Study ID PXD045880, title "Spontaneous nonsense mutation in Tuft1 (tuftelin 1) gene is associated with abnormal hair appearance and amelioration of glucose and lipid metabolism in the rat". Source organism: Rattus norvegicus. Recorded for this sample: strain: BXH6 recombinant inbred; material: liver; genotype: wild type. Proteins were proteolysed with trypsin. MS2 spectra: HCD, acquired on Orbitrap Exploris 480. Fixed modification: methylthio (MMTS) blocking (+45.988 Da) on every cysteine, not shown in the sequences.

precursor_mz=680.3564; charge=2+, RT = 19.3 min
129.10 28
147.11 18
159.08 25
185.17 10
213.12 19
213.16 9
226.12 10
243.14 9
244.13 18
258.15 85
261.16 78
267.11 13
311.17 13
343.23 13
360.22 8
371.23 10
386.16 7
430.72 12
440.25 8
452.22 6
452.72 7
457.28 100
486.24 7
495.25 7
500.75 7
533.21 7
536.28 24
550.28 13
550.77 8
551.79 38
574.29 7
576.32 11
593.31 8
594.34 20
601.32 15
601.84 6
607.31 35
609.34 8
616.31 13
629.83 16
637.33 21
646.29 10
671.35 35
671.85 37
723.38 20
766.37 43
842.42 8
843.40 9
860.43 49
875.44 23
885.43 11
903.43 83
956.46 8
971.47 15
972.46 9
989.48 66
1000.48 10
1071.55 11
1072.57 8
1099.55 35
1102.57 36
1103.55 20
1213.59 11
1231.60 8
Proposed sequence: TGVIEHEHPVNK
Reliability: 99%
Molecular formula: C59H94N18O19
Calculated mass: 1358.6943 Da
Precursor error: +2.9 ppm
Bonds covered: 11 of 11
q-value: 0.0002
Taxon: Rattus norvegicus
Observed mass: 1358.698 Da
Annotation:
  129.10 y1-H2O
  147.11 y1
  159.08 b2
  185.17 internal VI-CO
  213.16 internal VI
  244.13 y2-NH3
  258.15 b3
  261.16 y2
  267.11 internal EH
  311.17 internal PVN
  343.23 a4
  360.22 y3
  371.23 b4
  430.72 y7++
  440.25 y4-NH3
  452.22 b8++
  452.72 b8++ 13C
  457.28 y4
  486.24 y8-H2O++
  495.25 y8++
  500.75 b9++
  533.21 internal EHEH
  550.28 b10++
  551.79 y9++
  594.34 y5
  601.32 y10++
  607.31 b11++
  609.34 a6
  629.83 y11++
  637.33 b6
  671.35 p-H2O++
  671.85 p-H2O++ 13C
  723.38 y6
  766.37 b7
  842.42 y7-H2O
  860.43 y7
  875.44 a8
  885.43 b8-H2O
  903.43 b8
  971.47 y8-H2O
  972.46 y8-NH3
  989.48 y8
  1000.48 b9
  1071.55 a10
  1099.55 b10
  1102.57 y9
  1213.59 b11